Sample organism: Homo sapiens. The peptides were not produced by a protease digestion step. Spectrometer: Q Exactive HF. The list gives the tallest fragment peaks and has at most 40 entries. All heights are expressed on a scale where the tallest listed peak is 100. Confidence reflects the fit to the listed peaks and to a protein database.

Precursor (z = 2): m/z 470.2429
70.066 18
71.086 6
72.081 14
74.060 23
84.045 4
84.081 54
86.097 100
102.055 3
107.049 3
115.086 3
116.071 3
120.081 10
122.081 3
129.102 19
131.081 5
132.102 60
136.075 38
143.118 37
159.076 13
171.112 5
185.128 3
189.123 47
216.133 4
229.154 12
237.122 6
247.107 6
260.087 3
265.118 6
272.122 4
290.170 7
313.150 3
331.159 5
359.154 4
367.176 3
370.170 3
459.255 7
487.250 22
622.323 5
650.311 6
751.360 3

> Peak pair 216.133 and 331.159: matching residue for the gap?
The difference is 115.026, which corresponds to aspartate (D), residue mass 115.027.

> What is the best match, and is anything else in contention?
* KSDGVYTGL - firm, 99%

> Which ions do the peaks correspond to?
{"immonium V": 72.081, "immonium T": 74.060, "immonium K-NH3": 84.081, "immonium L/I": 86.097, "int. TG-CO": 131.081, "y1": 132.102, "immonium Y": 136.075, "int. TG": 159.076, "y2-H2O": 171.112, "y2": 189.123, "b2": 216.133, "int. YT-CO": 237.122, "int. YT-H2O": 247.107, "int. SDG": 260.087, "int. YT": 265.118, "int. DGV": 272.122, "y3": 290.170, "b3-H2O": 313.150, "b3": 331.159, "int. SDGV": 359.154, "b7-H2O++": 367.176, "b4-H2O": 370.170, "a5": 459.255, "b5": 487.250, "b6": 650.311, "b7": 751.360}